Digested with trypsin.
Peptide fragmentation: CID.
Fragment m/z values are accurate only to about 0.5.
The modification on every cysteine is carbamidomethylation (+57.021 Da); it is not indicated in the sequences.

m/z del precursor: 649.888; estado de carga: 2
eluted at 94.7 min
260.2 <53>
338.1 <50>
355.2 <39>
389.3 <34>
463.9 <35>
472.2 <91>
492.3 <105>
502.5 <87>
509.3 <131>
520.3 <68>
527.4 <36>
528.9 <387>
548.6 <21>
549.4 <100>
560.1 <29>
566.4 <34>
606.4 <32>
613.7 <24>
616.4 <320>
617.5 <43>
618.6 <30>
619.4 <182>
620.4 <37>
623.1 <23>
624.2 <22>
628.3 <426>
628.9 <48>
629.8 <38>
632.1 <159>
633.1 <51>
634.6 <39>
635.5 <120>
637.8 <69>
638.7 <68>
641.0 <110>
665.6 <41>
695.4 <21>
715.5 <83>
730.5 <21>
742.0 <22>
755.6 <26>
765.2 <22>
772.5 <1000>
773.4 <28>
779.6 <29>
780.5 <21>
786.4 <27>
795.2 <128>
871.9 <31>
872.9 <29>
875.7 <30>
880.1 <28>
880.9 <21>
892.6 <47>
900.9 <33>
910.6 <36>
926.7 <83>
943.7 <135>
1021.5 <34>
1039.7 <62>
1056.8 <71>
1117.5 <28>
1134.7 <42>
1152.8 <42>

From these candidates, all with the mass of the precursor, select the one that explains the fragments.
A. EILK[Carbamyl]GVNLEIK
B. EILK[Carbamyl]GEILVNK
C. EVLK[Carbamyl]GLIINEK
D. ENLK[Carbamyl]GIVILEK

Pick A, EILK[Carbamyl]GVNLEIK. Matched fragment ions of the b and y series: 15 for A, 8 for B, 3 for C and 5 for D.

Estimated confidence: 90%
Annotated peaks: 772.5 (y7) | 528.9 (y9^2+) | 616.4 (y5) | 943.7 (y8) | 509.3 (b4-H2O) | 641.0 (parent-H2O^2+) | 472.2 (y8^2+) | 502.5 (y4) | 926.7 (y8-NH3) | 715.5 (y6) | 1056.8 (y9) | 260.2 (y2) | 892.6 (b8-H2O) | 617.5 (y5 13C) | 1134.7 (b10-H2O) | 665.6 (b6-H2O) | 527.4 (b4) | 910.6 (b8) | 389.3 (y3) | 566.4 (b5-H2O) | 779.6 (b7-H2O) | 773.4 (y7 13C) | 755.6 (y7-NH3)